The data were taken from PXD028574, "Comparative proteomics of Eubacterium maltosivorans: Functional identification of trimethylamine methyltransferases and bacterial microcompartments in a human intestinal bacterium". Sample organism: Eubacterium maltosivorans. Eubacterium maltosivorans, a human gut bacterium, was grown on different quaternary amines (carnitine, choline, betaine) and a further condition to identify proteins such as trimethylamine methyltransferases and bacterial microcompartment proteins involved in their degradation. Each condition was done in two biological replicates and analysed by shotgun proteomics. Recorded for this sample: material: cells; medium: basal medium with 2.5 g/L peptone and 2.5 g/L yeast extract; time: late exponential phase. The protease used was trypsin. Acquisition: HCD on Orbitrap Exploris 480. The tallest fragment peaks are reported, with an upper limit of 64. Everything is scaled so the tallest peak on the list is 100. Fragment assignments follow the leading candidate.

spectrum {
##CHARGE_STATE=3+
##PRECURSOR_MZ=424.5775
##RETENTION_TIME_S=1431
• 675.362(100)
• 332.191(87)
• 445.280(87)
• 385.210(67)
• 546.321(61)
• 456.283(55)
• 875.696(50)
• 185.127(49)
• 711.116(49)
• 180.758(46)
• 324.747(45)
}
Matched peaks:
ion	m/z
y3 +GQK	332.191
y5 +TI	546.321
y6 +E	675.362
b2 +LA	185.127
b4 +EA	385.210
Rank 1: LAEAVIETIGQK - 99%
PTMs: none | Share of listed intensity explained: 52% | Bonds covered: 5 of 11 | Source protein: Class II aldolase/adducin family protein (CPZ25_015175, A0A4P9CCZ1) | Observed mass: 1270.711 Da